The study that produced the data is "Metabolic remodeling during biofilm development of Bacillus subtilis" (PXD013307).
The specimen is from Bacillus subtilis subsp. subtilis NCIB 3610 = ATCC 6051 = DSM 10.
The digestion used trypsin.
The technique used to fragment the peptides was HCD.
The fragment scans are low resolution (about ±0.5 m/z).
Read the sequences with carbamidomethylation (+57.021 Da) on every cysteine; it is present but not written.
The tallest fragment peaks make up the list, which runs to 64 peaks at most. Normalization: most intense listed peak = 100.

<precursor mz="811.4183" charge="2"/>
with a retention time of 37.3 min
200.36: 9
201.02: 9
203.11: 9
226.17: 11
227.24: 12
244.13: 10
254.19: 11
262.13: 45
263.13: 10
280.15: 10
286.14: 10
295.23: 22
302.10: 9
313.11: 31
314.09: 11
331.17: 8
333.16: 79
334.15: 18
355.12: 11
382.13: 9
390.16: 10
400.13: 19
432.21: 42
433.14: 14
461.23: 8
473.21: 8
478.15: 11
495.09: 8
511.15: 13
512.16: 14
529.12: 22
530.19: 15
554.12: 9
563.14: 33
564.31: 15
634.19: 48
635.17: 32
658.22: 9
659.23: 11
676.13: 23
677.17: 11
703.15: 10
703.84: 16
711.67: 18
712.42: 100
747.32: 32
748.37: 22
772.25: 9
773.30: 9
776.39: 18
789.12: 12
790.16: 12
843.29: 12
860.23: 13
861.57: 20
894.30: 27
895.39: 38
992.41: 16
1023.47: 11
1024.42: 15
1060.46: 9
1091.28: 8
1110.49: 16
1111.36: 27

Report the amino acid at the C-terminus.
K, lysine.

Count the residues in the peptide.
Number of residues: 15.

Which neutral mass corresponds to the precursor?
M = (m/z − 1.00728) × 2 = 1620.822 Da.

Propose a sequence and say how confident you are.
AKPTNSEFIAMVADK - 0.99

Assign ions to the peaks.
y(2) 262.13
b(3)-NH3 280.15
y(3) 333.16
y(4) 432.21
y(4) 13C 433.14
b(5) or y(9)++ 512.16
y(5) 563.14
y(5) 13C 564.31
y(6) 634.19
y(7) 747.32
y(8) 894.30
y(9) 1023.47
y(10) 1110.49

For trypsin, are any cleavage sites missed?
Zero missed sites.

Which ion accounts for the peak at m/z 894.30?
m/z 894.30 is identified as y(8), representing the last 8 residues (FIAMVADK), charge 1+.

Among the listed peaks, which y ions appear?
y2, y3, y4, y5, y6, y7, y8, y9 and y10.